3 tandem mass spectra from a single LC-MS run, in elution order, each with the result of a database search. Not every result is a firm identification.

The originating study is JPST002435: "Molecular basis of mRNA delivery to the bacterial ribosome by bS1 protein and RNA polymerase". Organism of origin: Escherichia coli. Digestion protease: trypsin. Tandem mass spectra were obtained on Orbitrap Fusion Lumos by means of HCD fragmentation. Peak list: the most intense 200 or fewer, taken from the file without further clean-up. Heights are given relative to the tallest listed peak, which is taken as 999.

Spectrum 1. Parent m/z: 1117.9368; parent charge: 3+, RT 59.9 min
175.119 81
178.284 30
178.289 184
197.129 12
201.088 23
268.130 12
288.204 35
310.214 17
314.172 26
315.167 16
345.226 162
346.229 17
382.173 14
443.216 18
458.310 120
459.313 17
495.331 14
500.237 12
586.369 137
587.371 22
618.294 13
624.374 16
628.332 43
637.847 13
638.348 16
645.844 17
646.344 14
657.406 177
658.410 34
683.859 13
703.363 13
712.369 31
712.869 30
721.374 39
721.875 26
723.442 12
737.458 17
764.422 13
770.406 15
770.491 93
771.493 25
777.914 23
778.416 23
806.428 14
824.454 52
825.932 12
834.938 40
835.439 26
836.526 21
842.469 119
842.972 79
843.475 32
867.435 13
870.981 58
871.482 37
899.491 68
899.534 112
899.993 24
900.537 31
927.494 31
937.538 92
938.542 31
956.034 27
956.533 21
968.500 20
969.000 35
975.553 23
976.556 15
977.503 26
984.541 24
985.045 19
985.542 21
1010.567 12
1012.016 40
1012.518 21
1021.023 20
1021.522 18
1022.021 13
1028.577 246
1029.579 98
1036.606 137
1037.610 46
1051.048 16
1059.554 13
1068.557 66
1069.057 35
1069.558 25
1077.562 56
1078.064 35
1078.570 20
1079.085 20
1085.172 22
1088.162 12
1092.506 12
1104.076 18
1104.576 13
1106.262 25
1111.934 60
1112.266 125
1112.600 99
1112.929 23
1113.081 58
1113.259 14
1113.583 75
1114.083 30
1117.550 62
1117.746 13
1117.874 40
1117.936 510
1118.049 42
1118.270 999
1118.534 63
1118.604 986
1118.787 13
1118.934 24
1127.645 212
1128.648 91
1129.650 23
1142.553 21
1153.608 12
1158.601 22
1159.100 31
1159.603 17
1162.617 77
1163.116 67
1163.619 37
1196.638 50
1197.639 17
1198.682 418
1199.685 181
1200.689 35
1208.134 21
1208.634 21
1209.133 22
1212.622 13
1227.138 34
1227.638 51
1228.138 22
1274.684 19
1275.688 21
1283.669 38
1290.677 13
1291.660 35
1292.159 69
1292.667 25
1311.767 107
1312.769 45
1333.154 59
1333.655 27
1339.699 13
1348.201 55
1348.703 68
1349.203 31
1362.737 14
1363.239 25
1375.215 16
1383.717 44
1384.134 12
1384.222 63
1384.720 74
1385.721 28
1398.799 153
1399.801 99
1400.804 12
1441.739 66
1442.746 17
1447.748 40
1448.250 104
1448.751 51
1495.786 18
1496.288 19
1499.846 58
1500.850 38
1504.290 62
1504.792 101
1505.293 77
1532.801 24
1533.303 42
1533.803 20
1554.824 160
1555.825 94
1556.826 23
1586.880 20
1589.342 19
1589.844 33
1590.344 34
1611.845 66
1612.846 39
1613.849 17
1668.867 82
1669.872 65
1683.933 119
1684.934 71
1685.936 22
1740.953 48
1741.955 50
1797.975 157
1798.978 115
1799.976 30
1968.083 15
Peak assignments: -
Proposed sequence: none found

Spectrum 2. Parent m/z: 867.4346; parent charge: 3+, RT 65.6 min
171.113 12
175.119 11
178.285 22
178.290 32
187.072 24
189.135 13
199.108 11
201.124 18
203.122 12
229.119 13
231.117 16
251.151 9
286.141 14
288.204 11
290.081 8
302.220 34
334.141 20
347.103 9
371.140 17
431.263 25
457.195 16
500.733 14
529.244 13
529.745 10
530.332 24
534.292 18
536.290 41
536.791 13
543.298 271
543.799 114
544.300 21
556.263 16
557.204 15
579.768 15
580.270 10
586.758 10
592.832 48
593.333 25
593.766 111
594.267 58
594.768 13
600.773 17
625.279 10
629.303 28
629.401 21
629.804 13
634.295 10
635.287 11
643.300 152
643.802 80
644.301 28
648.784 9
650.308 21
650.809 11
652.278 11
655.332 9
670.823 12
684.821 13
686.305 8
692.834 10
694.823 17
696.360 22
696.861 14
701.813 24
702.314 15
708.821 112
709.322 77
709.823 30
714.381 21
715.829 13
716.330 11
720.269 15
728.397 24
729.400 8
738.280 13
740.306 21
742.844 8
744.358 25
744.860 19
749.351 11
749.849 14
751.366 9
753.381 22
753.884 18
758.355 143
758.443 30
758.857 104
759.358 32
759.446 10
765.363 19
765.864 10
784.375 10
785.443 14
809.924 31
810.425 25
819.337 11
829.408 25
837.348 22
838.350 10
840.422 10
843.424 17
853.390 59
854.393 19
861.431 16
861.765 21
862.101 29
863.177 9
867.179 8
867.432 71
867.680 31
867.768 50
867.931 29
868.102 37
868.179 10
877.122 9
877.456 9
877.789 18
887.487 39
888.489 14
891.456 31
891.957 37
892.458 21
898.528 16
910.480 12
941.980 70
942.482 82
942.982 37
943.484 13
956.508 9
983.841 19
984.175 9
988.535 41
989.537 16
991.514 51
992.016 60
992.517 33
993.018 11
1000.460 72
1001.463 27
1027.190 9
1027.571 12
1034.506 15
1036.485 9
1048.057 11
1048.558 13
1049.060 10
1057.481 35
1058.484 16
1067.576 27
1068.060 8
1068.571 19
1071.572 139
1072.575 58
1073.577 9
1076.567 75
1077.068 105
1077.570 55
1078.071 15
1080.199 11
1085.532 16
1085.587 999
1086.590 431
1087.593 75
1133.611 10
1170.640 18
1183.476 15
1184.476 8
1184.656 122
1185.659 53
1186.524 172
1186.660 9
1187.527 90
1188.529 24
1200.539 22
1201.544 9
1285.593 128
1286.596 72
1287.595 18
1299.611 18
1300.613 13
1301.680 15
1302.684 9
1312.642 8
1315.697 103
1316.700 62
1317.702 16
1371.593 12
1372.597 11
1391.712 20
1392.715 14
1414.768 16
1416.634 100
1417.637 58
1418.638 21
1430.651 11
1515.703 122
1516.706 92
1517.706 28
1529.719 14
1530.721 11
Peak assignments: 175.12 [y1 +R], 288.20 [y2 +I], 431.26 [y3 +E[+14.0157]], 530.33 [y4 +V], 629.40 [y5 +V], 758.44 [y6 +E], 887.49 [y7 +E], 988.54 [y8 +T], 1085.59 [y9 +P], 543.30 [y9^2+], 1184.66 [y10 +V], 592.83 [y10^2+], 1315.70 [y11 +M], 1414.77 [y12 +V], 251.15 [b2 +LH], 625.28 [b5 +NME], 740.31 [b6 +D], 853.39 [b7 +L], 1000.46 [b8 +F], 500.73 [b8^2+], 1057.48 [b9 +G], 529.24 [b9^2+], 1186.52 [b10 +E], 593.77 [b10^2+], 1285.59 [b11 +V], 643.30 [b11^2+], 1416.63 [b12 +M], 708.82 [b12^2+], 1515.70 [b13 +V], 758.36 [b13^2+], 1067.58 [y9-H2O], 534.29 [y9-H2O^2+], 634.30 [b11-H2O^2+], 749.35 [b13-H2O^2+], 749.85 [b13-NH3^2+], 861.43 [p-H2O^3+], 867.43 [p^3+], 171.11 [int. PT-CO], 187.07 [int. GE], 199.11 [int. PT], 201.12 [int. DL-CO], 203.12 [int. VM-CO], 229.12 [int. DL], 231.12 [int. VM], 286.14 [int. GEV], 334.14 [int. FGE], 457.20 [int. PTEE], 556.26 [int. PTEEV], 655.33 [int. PTEEVV], 529.75 [b9^2+ 13C], 543.80 [y9^2+ 13C], 544.30 [y9^2+ 13C2], 593.33 [y10^2+ 13C], 594.27 [b10^2+ 13C], 594.77 [b10^2+ 13C2], 643.80 [b11^2+ 13C], 644.30 [b11^2+ 13C2], 709.32 [b12^2+ 13C], 709.82 [b12^2+ 13C2], 758.86 [b13^2+ 13C], 759.36 [b13^2+ 13C2], 759.45 [y6 13C], 854.39 [b7 13C], 861.77 [p-H2O^3+ 13C], 862.10 [p-H2O^3+ 13C2], 867.77 [p^3+ 13C], 868.10 [p^3+ 13C2], 888.49 [y7 13C], 989.54 [y8 13C], 1001.46 [b8 13C], 1058.48 [b9 13C], 1068.57 [y9-H2O 13C], 1086.59 [y9 13C], 1087.59 [y9 13C2], 1185.66 [y10 13C], 1186.66 [y10 13C2], 1187.53 [b10 13C], 1188.53 [b10 13C2], 1286.60 [b11 13C], 1287.60 [b11 13C2], 1316.70 [y11 13C], 1317.70 [y11 13C2], 1417.64 [b12 13C], 1418.64 [b12 13C2], 1516.71 [b13 13C], 1517.71 [b13 13C2]
Proposed sequence: LHNMEDLFGEVMVPTEEVVE[+14.0157]IR
Reliability: probable
Modifications: methylation on E20; Formula: C114H182N28O37S2; Matched intensity: 69%; Bond coverage: 18 of 21

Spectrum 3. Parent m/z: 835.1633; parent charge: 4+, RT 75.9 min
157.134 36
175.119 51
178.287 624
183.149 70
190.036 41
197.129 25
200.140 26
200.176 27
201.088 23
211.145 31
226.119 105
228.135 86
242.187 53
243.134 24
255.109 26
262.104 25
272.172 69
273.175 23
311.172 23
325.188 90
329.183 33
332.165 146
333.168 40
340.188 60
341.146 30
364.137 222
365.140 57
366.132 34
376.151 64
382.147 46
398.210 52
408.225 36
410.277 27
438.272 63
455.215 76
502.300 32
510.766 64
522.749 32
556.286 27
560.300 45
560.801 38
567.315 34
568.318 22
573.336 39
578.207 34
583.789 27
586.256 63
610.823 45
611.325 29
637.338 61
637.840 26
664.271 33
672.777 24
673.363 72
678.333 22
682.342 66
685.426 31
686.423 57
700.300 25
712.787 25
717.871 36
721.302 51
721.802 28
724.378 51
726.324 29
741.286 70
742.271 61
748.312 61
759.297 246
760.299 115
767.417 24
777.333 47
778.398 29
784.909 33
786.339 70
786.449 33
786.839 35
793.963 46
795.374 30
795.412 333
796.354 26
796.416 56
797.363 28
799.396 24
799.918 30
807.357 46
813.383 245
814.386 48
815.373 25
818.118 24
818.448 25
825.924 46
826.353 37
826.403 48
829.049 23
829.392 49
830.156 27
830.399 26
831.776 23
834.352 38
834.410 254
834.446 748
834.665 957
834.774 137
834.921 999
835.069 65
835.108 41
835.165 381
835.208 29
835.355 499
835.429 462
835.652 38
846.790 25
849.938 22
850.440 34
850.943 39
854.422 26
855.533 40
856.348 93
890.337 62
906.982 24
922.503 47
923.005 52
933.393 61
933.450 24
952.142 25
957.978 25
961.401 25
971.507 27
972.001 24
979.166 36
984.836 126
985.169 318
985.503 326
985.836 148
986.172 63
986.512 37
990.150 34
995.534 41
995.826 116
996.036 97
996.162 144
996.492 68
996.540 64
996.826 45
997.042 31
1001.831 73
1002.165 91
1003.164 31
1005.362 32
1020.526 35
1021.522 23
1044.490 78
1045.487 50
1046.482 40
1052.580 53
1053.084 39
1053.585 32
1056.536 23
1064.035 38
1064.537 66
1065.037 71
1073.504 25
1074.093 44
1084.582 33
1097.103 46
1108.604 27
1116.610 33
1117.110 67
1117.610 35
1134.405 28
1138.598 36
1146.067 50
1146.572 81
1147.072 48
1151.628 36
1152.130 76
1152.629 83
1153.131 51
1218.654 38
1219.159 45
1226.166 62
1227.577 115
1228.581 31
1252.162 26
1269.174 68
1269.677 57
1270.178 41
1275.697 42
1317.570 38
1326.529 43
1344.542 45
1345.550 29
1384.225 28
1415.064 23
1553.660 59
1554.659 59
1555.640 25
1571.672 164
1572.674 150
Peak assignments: 262.10 [y2 +NE], 578.21 [y6], 748.31 [y8 +GL], 933.39 [y10 +NA], 556.29 [b6], 724.38 [b8 +PA], 795.41 [b9 +A], 398.21 [b9^2+], 1020.53 [b11 +PQ], 510.77 [b11^2+], 560.30 [b12^2+ +V], 610.82 [b13^2+ +T], 717.87 [b15^2+ +AE[+14.0157]], 854.42 [b18^2+ +DAS], 933.45 [b20^2+ +AS], 1146.57 [b24^2+], 637.34 [b14-H2O^2+], 767.42 [a9], 835.17 [p^4+], 560.80 [b12^2+ 13C], 611.33 [b13^2+ 13C], 637.84 [b14-H2O^2+ 13C], 796.42 [b9 13C], 1021.52 [b11 13C], 1147.07 [b24^2+ 13C]
Proposed sequence: RAAGEAPAAPQVTAE[+14.0157]DASASLAELLNAGLGGSDNE
Reliability: unlikely
Close rivals: RAAGEAPAAPQVTAEDASASLAE[+14.0157]LLNAGLGGSDNE (unlikely)
Localization is not certain.